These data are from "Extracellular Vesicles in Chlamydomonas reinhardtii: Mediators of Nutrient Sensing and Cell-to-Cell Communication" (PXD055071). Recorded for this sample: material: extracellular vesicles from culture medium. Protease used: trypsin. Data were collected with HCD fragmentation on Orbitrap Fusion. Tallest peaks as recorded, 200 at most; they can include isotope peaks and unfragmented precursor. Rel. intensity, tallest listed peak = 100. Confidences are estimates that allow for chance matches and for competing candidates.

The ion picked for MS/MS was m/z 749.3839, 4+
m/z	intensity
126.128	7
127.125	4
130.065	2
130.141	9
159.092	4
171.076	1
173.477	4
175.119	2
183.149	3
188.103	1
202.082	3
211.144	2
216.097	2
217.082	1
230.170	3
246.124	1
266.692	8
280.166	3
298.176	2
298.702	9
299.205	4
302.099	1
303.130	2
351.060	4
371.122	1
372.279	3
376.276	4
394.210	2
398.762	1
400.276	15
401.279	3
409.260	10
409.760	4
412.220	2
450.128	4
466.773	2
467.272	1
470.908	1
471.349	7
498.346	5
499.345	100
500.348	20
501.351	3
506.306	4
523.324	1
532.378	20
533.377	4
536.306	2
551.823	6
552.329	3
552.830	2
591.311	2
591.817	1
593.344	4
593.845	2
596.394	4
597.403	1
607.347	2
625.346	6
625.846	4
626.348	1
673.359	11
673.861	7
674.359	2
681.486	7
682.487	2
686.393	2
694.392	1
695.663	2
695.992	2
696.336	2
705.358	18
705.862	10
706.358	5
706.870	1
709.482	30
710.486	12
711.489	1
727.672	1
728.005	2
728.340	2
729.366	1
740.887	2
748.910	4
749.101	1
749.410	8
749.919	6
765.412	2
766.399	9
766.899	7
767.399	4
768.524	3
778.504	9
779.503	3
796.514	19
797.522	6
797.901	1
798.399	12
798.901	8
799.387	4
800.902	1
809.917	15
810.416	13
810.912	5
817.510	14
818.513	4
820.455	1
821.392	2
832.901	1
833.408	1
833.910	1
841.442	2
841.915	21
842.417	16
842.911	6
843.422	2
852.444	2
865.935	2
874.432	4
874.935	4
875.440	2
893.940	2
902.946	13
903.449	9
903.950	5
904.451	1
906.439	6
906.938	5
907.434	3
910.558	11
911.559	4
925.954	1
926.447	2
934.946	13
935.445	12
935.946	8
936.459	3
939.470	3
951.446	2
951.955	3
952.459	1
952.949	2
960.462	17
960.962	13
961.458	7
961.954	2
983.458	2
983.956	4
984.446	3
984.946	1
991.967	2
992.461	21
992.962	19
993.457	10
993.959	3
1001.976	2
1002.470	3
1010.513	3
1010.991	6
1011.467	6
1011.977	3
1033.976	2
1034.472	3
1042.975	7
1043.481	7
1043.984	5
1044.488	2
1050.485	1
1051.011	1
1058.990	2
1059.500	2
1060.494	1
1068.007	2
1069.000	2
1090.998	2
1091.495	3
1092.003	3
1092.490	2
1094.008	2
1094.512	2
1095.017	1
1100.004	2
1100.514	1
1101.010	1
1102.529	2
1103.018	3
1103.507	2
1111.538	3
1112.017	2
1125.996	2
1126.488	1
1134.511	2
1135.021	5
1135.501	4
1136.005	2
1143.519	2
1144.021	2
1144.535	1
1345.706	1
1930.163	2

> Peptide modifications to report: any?
Yes, this peptide has a TMT 6/10/11-plex tag on the N-terminus, deamidation on N9, carbamidomethylation on C14, oxidation on M15 and a TMT 6/10/11-plex tag on K22.

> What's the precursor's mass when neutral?
2993.506 Da = 4 × (m/z − 1.00728).

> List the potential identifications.
1) [+229.1629]-GLVPLSNTN[+0.9840]GESWC[+57.0215]M[+15.9949]GLDGLDK[+229.1629]R	98%

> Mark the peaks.
499.345 -> b3; 709.482 -> b5; 992.461 -> y15(2+); 841.915 -> y12(2+); 532.378 -> y2; 500.348 -> b3 isotope; 796.514 -> b6; 992.962 -> y15(2+) isotope; 705.358 -> y10(2+); 960.462 -> y15-CH4SO(2+); 842.417 -> y12(2+) isotope; 400.276 -> b2; 809.917 -> y12-CH4SO(2+); 817.510 -> y5; 934.946 -> y14(2+); 810.416 -> y12-CH4SO(2+) isotope; 902.946 -> y14-CH4SO(2+); 960.962 -> y15-CH4SO(2+) isotope; 935.445 -> y14(2+) isotope; 798.399 -> y11(2+); 710.486 -> b5 isotope; 673.359 -> y10-CH4SO(2+); 910.558 -> b7; 993.457 -> y15(2+) 2nd isotope; 705.862 -> y10(2+) isotope; 409.260 -> y5(2+); 903.449 -> y14-CH4SO(2+) isotope; 766.399 -> y11-CH4SO(2+); 778.504 -> b6-H2O; 130.141 -> tag reporter; 266.692 -> y2(2+); 935.946 -> y14(2+) 2nd isotope; 798.901 -> y11(2+) isotope; 673.861 -> y10-CH4SO(2+) isotope; 961.458 -> y15-CH4SO(2+) 2nd isotope; 681.486 -> a5; 1042.975 -> y16(2+); 126.128 -> tag reporter; 471.349 -> a3; 766.899 -> y11-CH4SO(2+) isotope; 1043.481 -> y16(2+) isotope; 842.911 -> y12(2+) 2nd isotope; 906.439 -> y13(2+); 797.522 -> b6 isotope; 625.346 -> y9(2+); 1010.991 -> y16-CH4SO(2+); 551.823 -> y8(2+); 810.912 -> y12-CH4SO(2+) 2nd isotope; 906.938 -> y13(2+) isotope; 706.358 -> y10(2+) 2nd isotope; 1043.984 -> y16(2+) 2nd isotope; 903.950 -> y14-CH4SO(2+) 2nd isotope; 911.559 -> b7 isotope; 983.956 -> y15-H2O(2+) isotope; 818.513 -> y5 isotope; 159.092 -> imm. W; 409.760 -> y5(2+) isotope; 874.432 -> y13-CH4SO(2+); 593.344 -> y9-CH4SO(2+); 625.846 -> y9(2+) isotope; 874.935 -> y13-CH4SO(2+) isotope; 533.377 -> y2 isotope; 127.125 -> tag reporter; 596.394 -> b4; 767.399 -> y11-CH4SO(2+) 2nd isotope; 1091.495 -> y17-NH3(2+); 230.170 -> tag ion; 993.959 -> y15(2+) 3rd isotope; 907.434 -> y13(2+) 2nd isotope; 768.524 -> a6; 183.149 -> int PL-CO; 1034.472 -> y16-NH3(2+); 372.279 -> a2; 552.329 -> y8(2+) isotope; 1092.003 -> y17-NH3(2+) isotope; 401.279 -> b2 isotope; 779.503 -> b6-H2O isotope; 202.082 -> int SN; 280.166 -> int PLS-H2O; 501.351 -> b3 2nd isotope; 983.458 -> y15-H2O(2+); 674.359 -> y10-CH4SO(2+) 2nd isotope; 298.176 -> int PLS; 875.440 -> y13-CH4SO(2+) 2nd isotope; 1100.004 -> y17(2+); 211.144 -> int PL; 1090.998 -> y17-H2O(2+); 961.954 -> y15-CH4SO(2+) 3rd isotope; 682.487 -> a5 isotope; 175.119 -> y1; 216.097 -> int NT; 412.220 -> int PLSN; 303.130 -> int SNT; 1144.021 -> y18(2+) isotope; 1134.511 -> y18-H2O(2+); 1143.519 -> y18(2+); 466.773 -> y6(2+); 1068.007 -> y17-CH4SO(2+); 695.663 -> y16(3+); 593.845 -> y9-CH4SO(2+) isotope; 1033.976 -> y16-H2O(2+); 1044.488 -> y16(2+) 3rd isotope; 552.830 -> y8(2+) 2nd isotope; 695.992 -> y16(3+) isotope; 1101.010 -> y17(2+) 2nd isotope; 833.408 -> y12-NH3(2+); 1100.514 -> y17(2+) isotope; 904.451 -> y14-CH4SO(2+) 3rd isotope; 597.403 -> b4 isotope; 188.103 -> int NT-CO; 833.910 -> y12-NH3(2+) isotope; 467.272 -> y6(2+) isotope; 1345.706 -> y10-CH4SO; 217.082 -> int TN[+0.9840]; 302.099 -> int N[+0.9840]GE; 711.489 -> b5 2nd isotope; 626.348 -> y9(2+) 2nd isotope

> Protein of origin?
Fructose-bisphosphate aldolase 1, chloroplastic (ALDCHL, Q42690), residues 129 to 151.